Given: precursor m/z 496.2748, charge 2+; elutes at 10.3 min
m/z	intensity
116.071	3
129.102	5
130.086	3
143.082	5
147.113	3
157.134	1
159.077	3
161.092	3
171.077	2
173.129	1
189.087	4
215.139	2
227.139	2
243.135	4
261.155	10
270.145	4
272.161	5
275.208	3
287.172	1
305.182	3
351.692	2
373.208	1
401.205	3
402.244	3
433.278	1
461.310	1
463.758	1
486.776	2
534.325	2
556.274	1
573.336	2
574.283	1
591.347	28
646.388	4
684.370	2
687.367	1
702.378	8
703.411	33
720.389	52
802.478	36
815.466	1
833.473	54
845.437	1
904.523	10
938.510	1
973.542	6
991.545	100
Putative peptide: SAIEGTKSAK, high, 99%
Mods: none | Chemical formula: C41H74N12O16 | Explained intensity: 67% | Cleavages seen: 7 of 9 | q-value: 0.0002 | Protein: Caldesmon (CALD1, Q05682) | Residues: 684-693 | Taxon: Homo sapiens
Ions assigned:
116.071	3	?
129.102	5	y1-H2O
130.086	3	y1-NH3
143.082	5	?
147.113	3	y1
157.134	1	?
159.077	3	b2
161.092	3	?
171.077	2	?
173.129	1	?
189.087	4	?
215.139	2	IE-CO internal
227.139	2	?
243.135	4	IE internal
261.155	10	?
270.145	4	?
272.161	5	b3
275.208	3	?
287.172	1	y3-H2O
305.182	3	y3
351.692	2	y7-H2O++
373.208	1	a4
401.205	3	b4
402.244	3	?
433.278	1	y4
461.310	1	?
463.758	1	?
486.776	2	?
534.325	2	y5
556.274	1	?
573.336	2	y6-H2O
574.283	1	?
591.347	28	y6
646.388	4	?
684.370	2	?
687.367	1	b7
702.378	8	y7-H2O
703.411	33	?
720.389	52	y7
802.478	36	?
815.466	1	y8-H2O
833.473	54	y8
845.437	1	b9
904.523	10	?
938.510	1	?
973.542	6	?
991.545	100	p
Probable second peptide in the scan: STVGGQSVKK, charge 2, m/z 495.78; its peaks: b2 189.087, y2 275.208, y4 461.310, y6 646.388, y7 703.411, y8 802.478

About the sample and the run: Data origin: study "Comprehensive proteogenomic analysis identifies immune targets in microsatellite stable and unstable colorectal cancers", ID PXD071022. The sample under study is from Homo sapiens. Sample details: material: primary tumor tissue (colon); clinical group: gastrointestinal stromal tumor; extract: HLA class I peptides (W6/32 immunoprecipitation). Enzyme field: none; sample not digested. The instrument was Orbitrap Ascend.